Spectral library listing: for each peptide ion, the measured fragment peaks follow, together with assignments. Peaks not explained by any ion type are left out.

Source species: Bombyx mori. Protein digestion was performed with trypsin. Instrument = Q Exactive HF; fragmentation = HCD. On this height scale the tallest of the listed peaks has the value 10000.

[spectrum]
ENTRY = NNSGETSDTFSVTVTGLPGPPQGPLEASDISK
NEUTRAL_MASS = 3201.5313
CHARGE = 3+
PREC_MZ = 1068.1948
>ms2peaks
120.081|1364 "immonium F"
127.087|689 "internal PG-CO"
129.103|1785 "y1-H2O"
130.087|638 "y1-NH3"
147.113|1161 "y1"
155.082|997 "internal PG"
173.129|537 "internal VT-CO"
201.124|630 "internal VT"
226.119|468 "internal PQ"
229.094|1006 "b2"
234.146|1316 "y2"
477.246|396 "internal PGPPQ"
502.190|436 "b5"
549.290|377 "y5"
620.327|573 "y6"
669.851|4180 "y13^2"
746.888|10000 "y15^2"
803.436|448 "y16^2"
831.943|396 "y17^2"
873.454|396 "y18-H2O^2"
882.468|770 "y18^2"
959.512|745 "y9"
982.532|583 "y20^2"
1016.535|1235 "y10"
1239.511|494 "b12"
1241.645|1385 "y12"
1322.551|651 "b13-H2O"
1338.696|1681 "y13"
1395.722|911 "y14"
1421.623|394 "b14-H2O"
1492.770|7275 "y15"
1597.702|432 "b16"
1692.776|451 "b17-H2O"
1710.788|1243 "b17"
Reliability: 99%